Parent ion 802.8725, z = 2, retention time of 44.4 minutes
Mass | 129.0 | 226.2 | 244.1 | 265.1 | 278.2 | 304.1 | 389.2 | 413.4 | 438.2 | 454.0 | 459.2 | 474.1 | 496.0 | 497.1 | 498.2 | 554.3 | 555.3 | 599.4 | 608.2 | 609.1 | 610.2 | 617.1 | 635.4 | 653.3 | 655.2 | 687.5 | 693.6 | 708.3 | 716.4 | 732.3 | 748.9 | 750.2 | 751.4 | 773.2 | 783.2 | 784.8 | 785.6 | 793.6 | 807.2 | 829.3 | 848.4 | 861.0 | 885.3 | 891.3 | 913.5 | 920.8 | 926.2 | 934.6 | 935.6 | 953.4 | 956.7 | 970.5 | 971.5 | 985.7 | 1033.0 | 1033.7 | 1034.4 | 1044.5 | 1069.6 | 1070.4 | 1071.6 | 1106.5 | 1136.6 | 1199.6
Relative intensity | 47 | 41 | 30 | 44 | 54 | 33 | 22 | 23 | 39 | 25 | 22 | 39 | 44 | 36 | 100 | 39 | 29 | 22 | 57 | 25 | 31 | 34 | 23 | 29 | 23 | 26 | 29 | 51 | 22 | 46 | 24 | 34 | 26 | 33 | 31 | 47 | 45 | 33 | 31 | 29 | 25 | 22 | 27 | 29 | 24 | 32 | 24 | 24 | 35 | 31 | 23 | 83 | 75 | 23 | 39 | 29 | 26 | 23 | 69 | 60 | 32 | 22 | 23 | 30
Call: EYDKVDAMVFEMK
Conf.: confident
Other contenders: none
Elemental formula: C71H109N15O23S2
Theoretical neutral mass: 1603.7262 Da
Error: +2.6 ppm
Intensity explained: 21%
Backbone bonds with an ion: 6 of 12
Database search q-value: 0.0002
Measured neutral mass: 1603.730 Da
Order not shown by the fragments: E1-D3, D6-M8, F10-E11, M12-K13
Ions assigned:
m/z 265.1: a2
m/z 278.2: y2
m/z 389.2: y3-H2O
m/z 554.3: y4
m/z 599.4: y10^2+
m/z 635.4: b5
m/z 653.3: y5
m/z 732.3: b6-H2O
m/z 793.6: parent-H2O^2+
m/z 970.5: y8
m/z 1069.6: y9

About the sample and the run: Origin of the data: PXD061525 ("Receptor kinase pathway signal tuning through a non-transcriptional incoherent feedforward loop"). Species sampled: Arabidopsis thaliana. Recorded for this sample: treatment: CLE45 peptide; material: roots; dose: 20 nM; time: 3 h treatment; extract: anti-GFP immunoprecipitate, gel lane 15-250 kDa. Cleavage enzyme: trypsin. Spectra from Orbitrap Fusion. The fragment scans are low resolution (about ±0.5 m/z).